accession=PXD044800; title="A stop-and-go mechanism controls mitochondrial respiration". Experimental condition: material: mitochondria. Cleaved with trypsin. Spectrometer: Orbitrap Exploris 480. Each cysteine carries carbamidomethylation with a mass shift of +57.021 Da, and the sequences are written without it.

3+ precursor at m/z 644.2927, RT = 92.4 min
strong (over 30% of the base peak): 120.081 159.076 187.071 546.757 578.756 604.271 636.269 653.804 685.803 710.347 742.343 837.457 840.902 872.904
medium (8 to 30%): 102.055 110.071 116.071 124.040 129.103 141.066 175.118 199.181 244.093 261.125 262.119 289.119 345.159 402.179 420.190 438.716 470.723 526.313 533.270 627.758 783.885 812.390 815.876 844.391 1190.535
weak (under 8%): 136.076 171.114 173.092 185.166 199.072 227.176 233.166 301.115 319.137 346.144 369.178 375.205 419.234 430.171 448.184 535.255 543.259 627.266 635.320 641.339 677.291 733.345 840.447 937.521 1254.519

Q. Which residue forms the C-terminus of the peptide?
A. Arginine, symbol R.

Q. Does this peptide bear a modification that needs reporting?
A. Yes, it bears deamidation on N8 and oxidation on M15.

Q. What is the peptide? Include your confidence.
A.
1) GEGGFLVN[+0.9840]SEGERFM[+15.9949]ER, secure

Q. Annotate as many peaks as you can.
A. {"y11^2": 685.80, "y10^2": 636.27, "y9^2": 578.76, "y15-CH4SO^2": 840.90, "y10-CH4SO^2": 604.27, "y11-CH4SO^2": 653.80, "y12^2": 742.34, "y12-CH4SO^2": 710.35, "y9-CH4SO^2": 546.76, "y15^2": 872.90, "a2": 159.08, "Imm-F": 120.08, "b2": 187.07, "y13^2": 815.88, "y13-CH4SO^2": 783.89, "y14-CH4SO^2": 812.39, "internal GGF": 262.12, "y1": 175.12, "y14^2": 844.39, "y10-NH3^2": 627.76, "Imm-E": 102.06, "y7^2": 470.72, "a5": 420.19, "y7-CH4SO^2": 438.72, "b3": 244.09, "b5-H2O": 430.17, "y11-NH3^2": 677.29, "internal GGFL": 375.21, "b4": 301.12, "b6-H2O": 543.26, "y10-H2O^2": 627.27, "y12-H2O^2": 733.35, "y10-NH3": 1254.52, "y5-NH3^2": 369.18, "b5": 448.18}

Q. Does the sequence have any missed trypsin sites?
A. The count is 1, after R13.

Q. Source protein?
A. Succinate dehydrogenase [ubiquinone] flavoprotein subunit, mitochondrial (SDH1, Q00711), residues 304 to 320.

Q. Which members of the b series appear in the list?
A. b2, b3, b4 and b5.

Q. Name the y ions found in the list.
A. y1, y7, y9, y10, y11, y12, y13, y14 and y15.